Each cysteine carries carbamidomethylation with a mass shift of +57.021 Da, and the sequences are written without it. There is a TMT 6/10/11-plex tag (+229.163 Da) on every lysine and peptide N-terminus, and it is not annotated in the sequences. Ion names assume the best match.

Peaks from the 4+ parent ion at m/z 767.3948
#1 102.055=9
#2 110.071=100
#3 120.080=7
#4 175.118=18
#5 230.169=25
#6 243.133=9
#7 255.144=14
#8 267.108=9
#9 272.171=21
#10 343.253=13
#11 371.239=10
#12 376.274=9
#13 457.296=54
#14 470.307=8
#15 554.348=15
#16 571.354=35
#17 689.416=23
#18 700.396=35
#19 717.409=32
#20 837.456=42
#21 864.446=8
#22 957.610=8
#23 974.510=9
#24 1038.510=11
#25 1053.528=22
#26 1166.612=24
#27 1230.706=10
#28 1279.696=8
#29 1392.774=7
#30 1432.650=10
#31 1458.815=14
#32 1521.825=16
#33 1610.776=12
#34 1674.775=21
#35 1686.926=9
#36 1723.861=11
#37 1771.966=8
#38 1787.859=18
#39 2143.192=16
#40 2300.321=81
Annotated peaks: 110.071 [H immonium]; 457.296 [b2]; 837.456 [y7]; 571.354 [y5]; 700.396 [y6]; 717.409 [b4]; 230.169 [intact tag]; 1166.612 [y10]; 689.416 [a4]; 1053.528 [y9]; 272.171 [y2]; 1674.775 [b12]; 175.118 [y1]; 1787.859 [b13]; 1521.825 [y13]; 554.348 [b3]; 255.144 [y2-NH3]; 343.253 [b1]; 1610.776 [b12-CH4SO]; 1723.861 [b13-CH4SO]; 1038.510 [b7]; 1432.650 [b10]; 371.239 [y3]; 267.108 [internal-EH]; 243.133 [internal-IE]; 974.510 [b7-CH4SO]; 102.055 [E immonium]; 864.446 [b5]; 1279.696 [y11]; 470.307 [y4]; 1771.966 [y15]; 1392.774 [y12]
First choice: INPYM[+15.9949]SSPCHIELILSEHETVVPR [confident]
Mods: oxidation on M5 | Explained intensity: 81% | Cleavages seen: 20 of 23 | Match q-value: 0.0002 | From protein: Large ribosomal subunit protein uL22 (NEMVEDRAFT_v1g162224, A7RSF0) | Position in protein: 138-161 | Species: Nematostella vectensis | Neutral mass: 3065.550 Da

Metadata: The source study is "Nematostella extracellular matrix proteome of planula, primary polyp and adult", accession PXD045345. In terms of species, the sample is from Nematostella vectensis. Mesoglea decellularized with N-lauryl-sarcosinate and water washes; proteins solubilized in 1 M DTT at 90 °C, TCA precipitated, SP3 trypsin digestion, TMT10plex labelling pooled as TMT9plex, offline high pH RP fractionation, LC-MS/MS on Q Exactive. Sample conditions: material: decellularized mesoglea (extracellular matrix). Cleavage enzyme: trypsin. MS used: Q Exactive.